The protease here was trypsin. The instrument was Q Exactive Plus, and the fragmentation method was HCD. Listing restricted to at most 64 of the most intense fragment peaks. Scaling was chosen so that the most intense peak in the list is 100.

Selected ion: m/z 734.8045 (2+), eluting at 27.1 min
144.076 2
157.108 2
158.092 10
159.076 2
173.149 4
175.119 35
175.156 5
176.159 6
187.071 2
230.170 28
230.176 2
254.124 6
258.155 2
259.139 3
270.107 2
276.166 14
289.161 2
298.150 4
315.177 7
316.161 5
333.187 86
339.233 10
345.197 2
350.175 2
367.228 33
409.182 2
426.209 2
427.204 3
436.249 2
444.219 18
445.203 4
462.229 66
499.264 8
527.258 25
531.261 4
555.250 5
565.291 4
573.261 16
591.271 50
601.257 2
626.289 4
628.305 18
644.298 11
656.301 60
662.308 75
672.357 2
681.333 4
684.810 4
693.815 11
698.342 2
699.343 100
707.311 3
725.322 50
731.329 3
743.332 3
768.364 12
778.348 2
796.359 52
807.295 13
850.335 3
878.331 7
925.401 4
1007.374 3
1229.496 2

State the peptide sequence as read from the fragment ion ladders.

For the precursor at m/z 734.8045 in charge state 2+, the neutral mass is 1467.594 Da.

Reading the y ions from the C-terminus, with water plus a proton (19.018) as the start:
y1 175.119: +156.101 = R
y2 276.166: +101.047 = T
y3 333.187: +57.021 = G
y4 462.229: +129.042 = E
y5 591.271: +129.042 = E
y6 662.308: +71.037 = A
Remaining mass between the last y ion and MH+: 806.29 = an unread stretch

b series | from N-terminus | start H+ (1.007):
b1 367.228: +366.221 = H with the terminal +229.16
b2 527.258: +160.030 = C(+57.02)
b3 656.301: +129.043 = E
b4 807.295: +150.994 = C(+47.98)
b5 878.331: +71.036 = A
b6 1007.374: +129.043 = E

For the matched peptide, [TMT6plex]-HC[Carbamidomethyl]EC[Trioxidation]AEEGTR, the calculated mass is 1467.592 Da.

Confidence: 90%
Labelled peaks:
m/z 157.11: y1-H2O
m/z 158.09: y1-NH3
m/z 159.08: internal GT
m/z 175.12: y1
m/z 187.07: internal EG
m/z 230.17: tag ion
m/z 258.16: y2-H2O
m/z 259.14: y2-NH3
m/z 276.17: y2
m/z 315.18: y3-H2O
m/z 316.16: y3-NH3
m/z 333.19: y3
m/z 339.23: a1
m/z 367.23: b1
m/z 444.22: y4-H2O
m/z 445.20: y4-NH3
m/z 462.23: y4
m/z 499.26: a2
m/z 527.26: b2
m/z 573.26: y5-H2O
m/z 591.27: y5
m/z 628.31: a3
m/z 644.30: y6-H2O
m/z 656.30: b3
m/z 662.31: y6
m/z 807.30: b4
m/z 850.34: a5
m/z 878.33: b5
m/z 1007.37: b6